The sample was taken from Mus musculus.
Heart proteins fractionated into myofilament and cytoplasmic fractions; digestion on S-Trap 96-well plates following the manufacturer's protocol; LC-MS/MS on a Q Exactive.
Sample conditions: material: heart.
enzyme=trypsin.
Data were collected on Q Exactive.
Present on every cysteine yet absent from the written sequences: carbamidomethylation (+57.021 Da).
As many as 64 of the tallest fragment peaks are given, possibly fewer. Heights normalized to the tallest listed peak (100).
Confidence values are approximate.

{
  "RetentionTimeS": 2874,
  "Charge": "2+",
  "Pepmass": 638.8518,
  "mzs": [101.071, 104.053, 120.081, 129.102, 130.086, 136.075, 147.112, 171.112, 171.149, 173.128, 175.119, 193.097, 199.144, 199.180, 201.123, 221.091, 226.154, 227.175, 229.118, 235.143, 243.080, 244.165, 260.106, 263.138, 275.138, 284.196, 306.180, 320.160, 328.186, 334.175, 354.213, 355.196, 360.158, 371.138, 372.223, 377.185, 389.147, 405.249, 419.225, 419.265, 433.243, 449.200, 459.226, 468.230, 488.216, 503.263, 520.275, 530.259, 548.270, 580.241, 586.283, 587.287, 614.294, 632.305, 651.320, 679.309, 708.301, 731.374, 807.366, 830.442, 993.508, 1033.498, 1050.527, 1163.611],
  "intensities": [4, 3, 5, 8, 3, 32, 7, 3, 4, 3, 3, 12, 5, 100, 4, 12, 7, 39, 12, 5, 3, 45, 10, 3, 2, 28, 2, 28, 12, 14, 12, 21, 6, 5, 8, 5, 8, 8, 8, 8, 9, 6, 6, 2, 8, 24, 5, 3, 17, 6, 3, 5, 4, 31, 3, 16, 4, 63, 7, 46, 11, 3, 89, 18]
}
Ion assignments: 147.112 = y1 +K | 244.165 = y2 +P | 372.223 = y3 +Q | 503.263 = y4 +M | 632.305 = y5 +E | 731.374 = y6 +V | 830.442 = y7 +V | 993.508 = y8 +Y | 1050.527 = y9 +G | 1163.611 = y10 +L | 227.175 = b2 +IL | 284.196 = b3 +G | 129.102 = y1-H2O | 130.086 = y1-NH3 | 226.154 = y2-H2O | 354.213 = y3-H2O | 355.196 = y3-NH3 | 614.294 = y5-H2O | 1033.498 = y9-NH3 | 199.180 = a2 | 171.112 = LG internal | 171.149 = VV-CO internal | 193.097 = GY-CO internal | 199.144 = VV internal | 201.123 = VE-CO internal | 221.091 = GY internal | 229.118 = VE internal | 235.143 = YV-CO internal | 260.106 = MQ internal | 263.138 = YV internal | 320.160 = GYV internal | 328.186 = VVE internal | 334.175 = LGY internal | 360.158 = VEM internal | 371.138 = EMQ-H2O internal | 389.147 = EMQ internal | 419.225 = GYVV internal | 433.243 = LGYV internal | 459.226 = VVEM internal | 488.216 = VEMQ internal | 101.071 = immonium Q | 104.053 = immonium M | 136.075 = immonium Y
Candidate peptides:
  ILGYVVEMQPK (confidence 99%)
Modified residues: none; Formula: C59H97N13O16S; Mass error: -0.5 ppm; Explained intensity: 87%; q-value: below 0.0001; Source protein: Titin (Ttn, A2ASS6); Residues: 26033-26043; Organism: Mus musculus; Measured neutral mass: 1275.689 Da; Order not shown by the fragments: none